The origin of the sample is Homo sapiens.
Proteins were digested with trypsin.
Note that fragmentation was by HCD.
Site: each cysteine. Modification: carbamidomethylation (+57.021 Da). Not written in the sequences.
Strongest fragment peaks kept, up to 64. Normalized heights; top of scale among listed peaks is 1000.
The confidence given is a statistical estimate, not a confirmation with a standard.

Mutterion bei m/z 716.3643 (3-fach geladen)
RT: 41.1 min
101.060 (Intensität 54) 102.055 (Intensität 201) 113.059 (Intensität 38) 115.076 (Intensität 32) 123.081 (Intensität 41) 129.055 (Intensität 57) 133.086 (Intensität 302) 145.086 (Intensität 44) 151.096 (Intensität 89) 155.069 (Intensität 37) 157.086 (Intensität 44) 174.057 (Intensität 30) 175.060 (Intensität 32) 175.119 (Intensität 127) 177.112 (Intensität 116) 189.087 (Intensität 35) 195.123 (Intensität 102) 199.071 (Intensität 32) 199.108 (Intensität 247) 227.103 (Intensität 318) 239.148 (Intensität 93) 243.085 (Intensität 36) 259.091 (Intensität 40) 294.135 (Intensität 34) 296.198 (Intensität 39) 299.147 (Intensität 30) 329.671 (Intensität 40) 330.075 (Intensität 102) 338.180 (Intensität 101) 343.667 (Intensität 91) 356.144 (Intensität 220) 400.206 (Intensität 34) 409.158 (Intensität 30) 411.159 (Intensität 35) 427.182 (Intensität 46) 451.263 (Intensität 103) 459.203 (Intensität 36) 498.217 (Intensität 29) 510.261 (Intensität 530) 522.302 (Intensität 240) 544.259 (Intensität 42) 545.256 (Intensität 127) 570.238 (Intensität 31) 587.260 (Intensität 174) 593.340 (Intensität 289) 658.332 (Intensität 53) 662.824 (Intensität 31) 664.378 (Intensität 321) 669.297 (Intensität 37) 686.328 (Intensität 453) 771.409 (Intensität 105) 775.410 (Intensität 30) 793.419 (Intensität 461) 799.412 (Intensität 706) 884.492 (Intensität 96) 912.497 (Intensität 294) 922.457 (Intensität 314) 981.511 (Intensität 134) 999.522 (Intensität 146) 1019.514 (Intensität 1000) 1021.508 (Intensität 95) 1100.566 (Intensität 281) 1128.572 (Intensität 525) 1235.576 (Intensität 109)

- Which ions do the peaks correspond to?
  175.119 y1 +R
338.180 y2 +Y
451.263 y3 +L
522.302 y4 +A
593.340 y5 +A
664.378 y6 +A
793.419 y7 +E
922.457 y8 +E
1019.514 y9 +P
510.261 y9(2+)
1235.576 y11 +SE
174.057 b1 +[Acetyl]-M
459.203 b3 +ER
587.260 b4 +Q
294.135 b4(2+)
686.328 b5 +V
343.667 b5(2+)
799.412 b6 +L
400.206 b6(2+)
912.497 b7 +L
999.522 b8 +S
1128.572 b9 +E
775.410 y7-H2O
570.238 b4-NH3
669.297 b5-NH3
981.511 b8-H2O
658.332 a5
199.108 int. EP-CO
227.103 int. EP
259.091 int. EE
356.144 int. EPE
427.182 int. PEEA
498.217 int. PEEAA
102.055 immonium E

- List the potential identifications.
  {"[Acetyl]-MERQVLLSEPEEAAALYR": 0.99}

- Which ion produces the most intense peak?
  Identity of m/z 1019.514: y9 - the last 9 residues (PEEAAALYR), charge 1+.

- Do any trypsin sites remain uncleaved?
  Number missed: 1, directly after R3.

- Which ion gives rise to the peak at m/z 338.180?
  At m/z 338.180: y2, corresponding to the last 2 residues (YR), charge 1+.